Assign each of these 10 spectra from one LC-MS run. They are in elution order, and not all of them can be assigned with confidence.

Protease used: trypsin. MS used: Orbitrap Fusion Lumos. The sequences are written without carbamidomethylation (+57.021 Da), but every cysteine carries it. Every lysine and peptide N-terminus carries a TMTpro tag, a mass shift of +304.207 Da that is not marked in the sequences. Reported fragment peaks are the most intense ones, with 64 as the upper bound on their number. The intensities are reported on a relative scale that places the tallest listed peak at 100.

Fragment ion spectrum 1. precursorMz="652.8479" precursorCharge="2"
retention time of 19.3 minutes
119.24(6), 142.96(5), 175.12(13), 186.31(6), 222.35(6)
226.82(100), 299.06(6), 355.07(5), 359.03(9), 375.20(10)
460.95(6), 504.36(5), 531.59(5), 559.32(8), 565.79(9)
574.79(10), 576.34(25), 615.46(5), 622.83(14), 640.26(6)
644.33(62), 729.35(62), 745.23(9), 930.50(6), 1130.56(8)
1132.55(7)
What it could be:
#1 RDPQEAER, probability 80%
#2 something unlisted, probability 20%
Matched peaks: prec-NH3 2+ = 644.33, y6 = 729.35, b2 = 576.34, y1 = 175.12, y3 = 375.20, b7 2+ = 565.79, b7 = 1130.56, b2-NH3 = 559.32, b5 = 930.50

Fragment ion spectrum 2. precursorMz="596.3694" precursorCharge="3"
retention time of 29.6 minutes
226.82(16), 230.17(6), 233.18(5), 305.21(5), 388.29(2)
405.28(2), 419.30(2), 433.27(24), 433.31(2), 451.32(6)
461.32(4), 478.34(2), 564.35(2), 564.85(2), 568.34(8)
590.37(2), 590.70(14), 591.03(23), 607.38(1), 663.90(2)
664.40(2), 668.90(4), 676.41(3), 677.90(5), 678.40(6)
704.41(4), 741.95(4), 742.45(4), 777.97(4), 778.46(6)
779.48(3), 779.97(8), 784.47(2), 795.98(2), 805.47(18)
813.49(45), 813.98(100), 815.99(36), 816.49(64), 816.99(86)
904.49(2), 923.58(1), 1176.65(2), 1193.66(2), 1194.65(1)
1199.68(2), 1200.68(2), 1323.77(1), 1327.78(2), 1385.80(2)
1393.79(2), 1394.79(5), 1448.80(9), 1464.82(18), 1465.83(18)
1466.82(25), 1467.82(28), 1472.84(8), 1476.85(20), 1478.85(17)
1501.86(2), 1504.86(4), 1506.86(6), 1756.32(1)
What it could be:
#1 RNEEAKK, probability 85%
#2 something unlisted, probability 15%
Error: -1.1 ppm
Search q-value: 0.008
Matched peaks: prec-NH3 3+ M+1 = 591.03, prec-NH3 3+ = 590.70, y1 = 451.32, whole tag = 305.21, b3 = 704.41, b1 = 461.32, b6 2+ = 668.90, a3 = 676.41, y6 2+ M+1 = 664.40, b5 = 904.49, y1-H2O = 433.31, y6 2+ = 663.90, prec-H2O 3+ = 590.37

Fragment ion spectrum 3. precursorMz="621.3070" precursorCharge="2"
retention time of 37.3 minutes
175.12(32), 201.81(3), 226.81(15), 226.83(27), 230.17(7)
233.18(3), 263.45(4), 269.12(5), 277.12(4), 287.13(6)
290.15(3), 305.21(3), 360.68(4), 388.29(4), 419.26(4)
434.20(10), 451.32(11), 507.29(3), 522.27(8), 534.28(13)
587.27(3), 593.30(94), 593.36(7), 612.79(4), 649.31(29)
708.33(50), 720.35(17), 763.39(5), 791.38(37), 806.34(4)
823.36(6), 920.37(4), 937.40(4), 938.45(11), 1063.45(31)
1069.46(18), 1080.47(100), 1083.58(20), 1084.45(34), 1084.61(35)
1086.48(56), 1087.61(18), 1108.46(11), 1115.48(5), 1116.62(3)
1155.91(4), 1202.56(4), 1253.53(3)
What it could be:
#1 NDDAAFER, probability 99%
Error: -1.1 ppm
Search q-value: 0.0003
Matched peaks: y5 = 593.30, y6 = 708.33, b5 = 791.38, y1 = 175.12, b3 = 649.31, b4 = 720.35, b2 = 534.28, b6 = 938.45, y3-NH3 = 434.20, y4 = 522.27, y7 = 823.36, y2-NH3 = 287.13, a5 = 763.39, b1 = 419.26, prec-NH3 2+ = 612.79, internal-FE = 277.12, whole tag = 305.21, internal-AAF = 290.15

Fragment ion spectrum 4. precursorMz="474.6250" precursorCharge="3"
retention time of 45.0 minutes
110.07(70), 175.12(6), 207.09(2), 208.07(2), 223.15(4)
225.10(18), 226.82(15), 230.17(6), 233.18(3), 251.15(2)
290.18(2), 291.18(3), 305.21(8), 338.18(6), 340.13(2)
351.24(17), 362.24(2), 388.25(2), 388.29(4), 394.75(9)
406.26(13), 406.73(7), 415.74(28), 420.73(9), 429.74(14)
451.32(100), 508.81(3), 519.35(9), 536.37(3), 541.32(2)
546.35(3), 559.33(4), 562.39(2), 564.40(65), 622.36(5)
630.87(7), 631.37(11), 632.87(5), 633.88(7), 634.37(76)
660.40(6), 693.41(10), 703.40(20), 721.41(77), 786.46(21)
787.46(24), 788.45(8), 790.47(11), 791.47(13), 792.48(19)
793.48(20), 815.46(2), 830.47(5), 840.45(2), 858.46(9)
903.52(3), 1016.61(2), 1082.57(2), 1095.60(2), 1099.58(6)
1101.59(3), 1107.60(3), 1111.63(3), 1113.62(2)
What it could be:
#1 TIDSHIK, probability 99%
Error: -0.2 ppm
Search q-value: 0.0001
Matched peaks: y1 = 451.32, b4 = 721.41, b3 = 634.37, immonium H = 110.07, y2 = 564.40, b4-H2O = 703.40, internal-SH = 225.10, y3 2+ = 351.24, b5 2+ = 429.74, b1 = 406.26, a4 = 693.41, y4 2+ = 394.75, b5 = 858.46, b2 = 519.35, b5-H2O 2+ = 420.73, whole tag = 305.21, internal-SHI = 338.18, a5 = 830.47, internal-HI-CO = 223.15, y5 = 903.52, y6 2+ = 508.81, internal-HI = 251.15, internal-DSH = 340.13, b5-H2O = 840.45, y6 = 1016.61, internal-SH-H2O = 207.09

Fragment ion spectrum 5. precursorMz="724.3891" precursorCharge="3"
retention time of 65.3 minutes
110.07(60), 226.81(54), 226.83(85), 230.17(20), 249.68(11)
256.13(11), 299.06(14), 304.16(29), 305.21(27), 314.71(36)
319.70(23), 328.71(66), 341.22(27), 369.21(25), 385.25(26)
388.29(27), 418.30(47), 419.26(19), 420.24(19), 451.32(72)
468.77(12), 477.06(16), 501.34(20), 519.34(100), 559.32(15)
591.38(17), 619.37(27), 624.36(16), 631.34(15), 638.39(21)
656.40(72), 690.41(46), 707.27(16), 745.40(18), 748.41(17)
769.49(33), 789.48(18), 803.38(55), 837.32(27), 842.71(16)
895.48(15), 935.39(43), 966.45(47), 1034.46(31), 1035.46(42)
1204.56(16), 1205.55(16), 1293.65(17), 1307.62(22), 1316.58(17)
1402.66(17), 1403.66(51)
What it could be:
#1 ITHLPTGIVVECQDER, probability 99%
Error: +3.6 ppm
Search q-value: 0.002
Matched peaks: b2 = 519.34, b3 = 656.40, b3 2+ = 328.71, immonium H = 110.07, b1 = 418.30, y7 = 935.39, b4 = 769.49, y8 = 1034.46, y2 = 304.16, whole tag = 305.21, b4 2+ = 385.25, internal-LPTG = 369.21, b3-H2O 2+ = 319.70, b3-H2O = 638.39, b2-H2O = 501.34, y12 = 1402.66, y10 M+1 = 1205.55, y10 = 1204.56, y5 = 707.27, internal-PTG = 256.13

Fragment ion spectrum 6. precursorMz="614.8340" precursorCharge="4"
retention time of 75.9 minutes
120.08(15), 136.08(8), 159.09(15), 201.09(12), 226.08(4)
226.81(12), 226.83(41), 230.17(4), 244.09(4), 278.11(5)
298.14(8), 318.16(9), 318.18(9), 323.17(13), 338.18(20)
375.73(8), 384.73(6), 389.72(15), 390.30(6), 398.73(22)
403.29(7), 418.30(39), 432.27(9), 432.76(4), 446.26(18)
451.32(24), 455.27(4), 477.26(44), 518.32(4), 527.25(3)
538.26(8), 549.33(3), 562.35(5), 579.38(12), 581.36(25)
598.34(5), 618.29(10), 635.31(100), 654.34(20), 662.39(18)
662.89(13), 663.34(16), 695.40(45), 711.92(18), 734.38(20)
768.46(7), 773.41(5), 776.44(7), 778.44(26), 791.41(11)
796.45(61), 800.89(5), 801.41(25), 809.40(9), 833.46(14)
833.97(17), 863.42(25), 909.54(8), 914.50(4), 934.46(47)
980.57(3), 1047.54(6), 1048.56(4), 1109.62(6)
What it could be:
#1 GDWQNEVNVRDFIQK, probability 99%
Error: -1.5 ppm
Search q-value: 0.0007
Matched peaks: b2 = 477.26, y1 = 451.32, y8 2+ = 662.39, y9 2+ = 711.92, y11 2+ M+1 = 833.97, b3 = 663.34, immonium W = 159.09, immonium F = 120.08, y11 2+ = 833.46, y2 = 579.38, b4 = 791.41, b11 2+ = 809.40, y10 2+ = 776.44, b11-NH3 2+ = 800.89, y2-NH3 = 562.35
Looks chimeric with: IYNTLAEVPAEYR [z=3] - y2 = 338.18, y4 = 538.26, b2 = 581.36, y5 = 635.31, b3 = 695.40, y6 = 734.38, b4 = 796.45, y7 = 863.42, b5 = 909.54, y8 = 934.46, b6 = 980.57, y9 = 1047.54, b7 = 1109.62

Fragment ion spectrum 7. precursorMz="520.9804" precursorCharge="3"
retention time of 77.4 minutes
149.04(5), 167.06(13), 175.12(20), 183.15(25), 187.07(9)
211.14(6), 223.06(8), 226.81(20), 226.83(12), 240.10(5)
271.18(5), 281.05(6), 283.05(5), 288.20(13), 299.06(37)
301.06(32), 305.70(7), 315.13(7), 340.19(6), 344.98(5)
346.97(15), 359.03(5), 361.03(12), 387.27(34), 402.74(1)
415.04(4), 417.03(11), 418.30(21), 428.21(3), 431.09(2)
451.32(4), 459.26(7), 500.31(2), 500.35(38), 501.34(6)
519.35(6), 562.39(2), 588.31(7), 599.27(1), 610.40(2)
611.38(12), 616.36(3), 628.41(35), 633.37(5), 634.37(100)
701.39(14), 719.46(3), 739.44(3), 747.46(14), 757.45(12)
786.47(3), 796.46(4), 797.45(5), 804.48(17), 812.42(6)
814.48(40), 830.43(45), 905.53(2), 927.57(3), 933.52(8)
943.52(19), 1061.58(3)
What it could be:
#1 ITDLGEQIVIR, probability 99%
Error: -0.9 ppm
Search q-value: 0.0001
Matched peaks: b3 = 634.37, y7 = 814.48, y4 = 500.35, y5 = 628.41, y3 = 387.27, b1 = 418.30, y1 = 175.12, b5 = 804.48, b4 = 747.46, y2 = 288.20, y5-NH3 = 611.38, y6 = 757.45, internal-GE = 187.07, b6 = 933.52, internal-GEQ = 315.13, b2 = 519.35, b2-H2O = 501.34, y2-NH3 = 271.18, y7-NH3 = 797.45, y7-H2O = 796.46, b3-H2O = 616.36, internal-LGEQ = 428.21, y6-H2O = 739.44, b7 = 1061.58, b5-H2O = 786.47, a4 = 719.46, y8 = 927.57, a6 = 905.53

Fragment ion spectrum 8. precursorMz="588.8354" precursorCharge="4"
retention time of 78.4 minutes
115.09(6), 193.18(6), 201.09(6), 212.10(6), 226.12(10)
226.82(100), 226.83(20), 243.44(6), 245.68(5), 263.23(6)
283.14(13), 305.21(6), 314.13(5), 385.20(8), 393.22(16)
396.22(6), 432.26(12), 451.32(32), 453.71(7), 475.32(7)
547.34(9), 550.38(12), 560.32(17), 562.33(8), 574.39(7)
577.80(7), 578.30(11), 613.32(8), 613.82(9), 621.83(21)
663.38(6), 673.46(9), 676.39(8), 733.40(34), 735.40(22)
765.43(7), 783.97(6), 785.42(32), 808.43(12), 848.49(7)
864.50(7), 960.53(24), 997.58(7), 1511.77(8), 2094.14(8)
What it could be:
#1 LEEGLNPNAILVPQQGVTR, probability 90%
Error: -0.4 ppm
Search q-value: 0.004
Matched peaks: b4 = 733.40, y7 = 785.42, b6 = 960.53, y5 = 560.32, y7 2+ = 393.22, internal-PNA = 283.14, y4 = 432.26, b2 = 547.34, y9 = 997.58, whole tag = 305.21, internal-PNAI = 396.22

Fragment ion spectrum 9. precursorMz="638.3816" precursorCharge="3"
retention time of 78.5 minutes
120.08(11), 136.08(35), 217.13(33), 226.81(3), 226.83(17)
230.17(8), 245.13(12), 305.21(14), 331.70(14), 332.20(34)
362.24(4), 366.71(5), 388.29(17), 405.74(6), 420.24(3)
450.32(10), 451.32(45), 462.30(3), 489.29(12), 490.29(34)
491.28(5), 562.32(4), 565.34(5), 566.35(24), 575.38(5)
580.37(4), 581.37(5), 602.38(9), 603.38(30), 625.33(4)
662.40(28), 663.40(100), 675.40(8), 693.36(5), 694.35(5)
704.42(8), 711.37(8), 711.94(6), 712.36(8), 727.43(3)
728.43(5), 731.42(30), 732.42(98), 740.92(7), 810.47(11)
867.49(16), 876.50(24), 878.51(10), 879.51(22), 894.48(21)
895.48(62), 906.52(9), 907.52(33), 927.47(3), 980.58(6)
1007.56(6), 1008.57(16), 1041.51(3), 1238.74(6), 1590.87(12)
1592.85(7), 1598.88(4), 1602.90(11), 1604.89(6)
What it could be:
#1 ADAIFIEELRK, probability 90%
Error: -2.6 ppm
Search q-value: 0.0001
Matched peaks: y1 = 451.32, whole tag = 305.21, immonium F = 120.08, b4 = 675.40, y9 2+ = 711.94, y7 = 1238.74, b2 = 491.28, b3 = 562.32
Looks chimeric with: GQIEYIPFPDK [z=3] - b2 = 490.29, y2 = 566.35, b3 = 603.38, y3 = 663.40, b4 = 732.42, y4 = 810.47, b5 = 895.48, y5 = 907.52, b6 = 1008.57

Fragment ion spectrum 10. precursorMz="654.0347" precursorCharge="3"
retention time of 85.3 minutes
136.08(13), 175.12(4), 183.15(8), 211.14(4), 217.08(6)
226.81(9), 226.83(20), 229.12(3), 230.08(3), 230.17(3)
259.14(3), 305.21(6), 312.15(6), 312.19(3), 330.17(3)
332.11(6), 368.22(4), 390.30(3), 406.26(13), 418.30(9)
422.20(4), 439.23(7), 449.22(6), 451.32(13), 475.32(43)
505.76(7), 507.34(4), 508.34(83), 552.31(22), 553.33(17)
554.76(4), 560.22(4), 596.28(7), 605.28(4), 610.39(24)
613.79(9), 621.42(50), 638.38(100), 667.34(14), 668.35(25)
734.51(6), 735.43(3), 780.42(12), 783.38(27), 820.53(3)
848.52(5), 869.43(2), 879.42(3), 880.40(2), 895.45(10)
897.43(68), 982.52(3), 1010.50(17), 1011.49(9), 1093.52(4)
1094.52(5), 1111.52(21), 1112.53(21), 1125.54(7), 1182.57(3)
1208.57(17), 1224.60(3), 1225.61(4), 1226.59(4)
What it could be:
#1 TFDDNLDTLLGK, probability 99%
Error: +0.6 ppm
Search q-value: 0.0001
Matched peaks: y2 = 508.34, b5 = 897.43, y3 = 621.42, b4 = 783.38, b3 = 668.35, b8-H2O = 1208.57, b6 = 1010.50, b2 = 553.33, y1 = 451.32, b1 = 406.26, b7 = 1125.54, internal-LDT-H2O = 312.15, internal-DT = 217.08, y4 = 734.51, whole tag = 305.21, b8 = 1226.59, internal-DN = 230.08, b5-H2O = 879.42, internal-LDT = 330.17, internal-LD = 229.12, a6 = 982.52, a5 = 869.43, b5-NH3 = 880.40
Looks chimeric with: LGYPITDDLDIYTR [z=3] - y1 = 175.12, y3 = 439.23, b2 = 475.32, y4 = 552.31, b3 = 638.38, y5 = 667.34, b4 = 735.43, y6 = 780.42, b5 = 848.52, y7 = 895.45, y9 = 1111.52, y10 = 1224.60